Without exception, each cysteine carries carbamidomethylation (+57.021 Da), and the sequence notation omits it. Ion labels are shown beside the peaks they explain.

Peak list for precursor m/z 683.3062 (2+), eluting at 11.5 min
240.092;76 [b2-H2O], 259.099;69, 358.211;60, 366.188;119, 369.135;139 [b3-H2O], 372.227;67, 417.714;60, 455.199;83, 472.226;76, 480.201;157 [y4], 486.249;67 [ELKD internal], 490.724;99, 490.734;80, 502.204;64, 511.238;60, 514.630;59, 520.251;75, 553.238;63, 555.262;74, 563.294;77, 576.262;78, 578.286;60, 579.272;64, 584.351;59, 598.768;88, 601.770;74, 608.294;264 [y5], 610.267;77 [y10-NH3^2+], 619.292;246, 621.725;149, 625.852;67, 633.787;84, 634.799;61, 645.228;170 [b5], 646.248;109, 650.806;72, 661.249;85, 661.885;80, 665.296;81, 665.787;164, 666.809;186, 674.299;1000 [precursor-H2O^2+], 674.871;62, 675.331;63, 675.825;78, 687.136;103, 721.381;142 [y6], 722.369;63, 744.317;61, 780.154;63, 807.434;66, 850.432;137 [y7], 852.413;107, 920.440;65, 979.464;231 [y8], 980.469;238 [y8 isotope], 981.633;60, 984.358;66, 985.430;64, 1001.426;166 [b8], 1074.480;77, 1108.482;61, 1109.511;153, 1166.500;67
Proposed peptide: EQEEELKDMSK [confident, 99%]
Modified residues: none | Theoretical neutral mass: 1364.6130 Da | Observed mass: 1364.598 Da | Peptide ends: one end was not made by the enzyme | Residues the ladder does not order: E1-E3, M9-K11

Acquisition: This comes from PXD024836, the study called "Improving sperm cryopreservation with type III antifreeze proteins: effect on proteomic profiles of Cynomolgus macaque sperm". The sample: organism: Macaca fascicularis; material: sperm. Peptides were generated by digestion with trypsin. Data were collected on timsTOF Pro.